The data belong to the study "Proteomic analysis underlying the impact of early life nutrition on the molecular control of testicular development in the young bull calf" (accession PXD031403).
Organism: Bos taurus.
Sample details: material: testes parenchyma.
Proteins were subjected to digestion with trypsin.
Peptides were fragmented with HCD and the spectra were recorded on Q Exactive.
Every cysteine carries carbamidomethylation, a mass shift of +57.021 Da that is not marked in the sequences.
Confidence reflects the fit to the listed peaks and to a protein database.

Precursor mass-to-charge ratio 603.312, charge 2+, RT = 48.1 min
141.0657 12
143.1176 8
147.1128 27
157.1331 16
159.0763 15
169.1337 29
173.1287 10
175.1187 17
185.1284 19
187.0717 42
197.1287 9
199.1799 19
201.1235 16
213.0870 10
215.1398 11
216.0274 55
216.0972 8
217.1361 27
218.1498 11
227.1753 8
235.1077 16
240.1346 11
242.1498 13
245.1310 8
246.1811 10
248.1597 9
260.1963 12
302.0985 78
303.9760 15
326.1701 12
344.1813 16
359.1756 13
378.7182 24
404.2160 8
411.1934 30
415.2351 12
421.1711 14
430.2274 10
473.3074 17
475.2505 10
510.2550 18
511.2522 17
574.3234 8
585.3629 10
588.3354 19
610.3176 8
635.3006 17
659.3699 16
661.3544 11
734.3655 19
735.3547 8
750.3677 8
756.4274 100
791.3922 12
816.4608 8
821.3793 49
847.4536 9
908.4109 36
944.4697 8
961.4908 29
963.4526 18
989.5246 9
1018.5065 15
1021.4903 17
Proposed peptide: LMNLVNSTEGK (0.85)
Monoisotopic mass: 1204.6122 Da | Cleavages seen: 5 of 10 | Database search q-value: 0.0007 | Measured neutral mass: 1204.609 Da | Order not shown by the fragments: L1-M2, N6-G10
Fragment assignments: 147.1128 is y1; 635.3006 is y6; 734.3655 is y7; 847.4536 is y8; 961.4908 is y9; 245.1310 is b2; 359.1756 is b3; 944.4697 is y9-NH3; 217.1361 is a2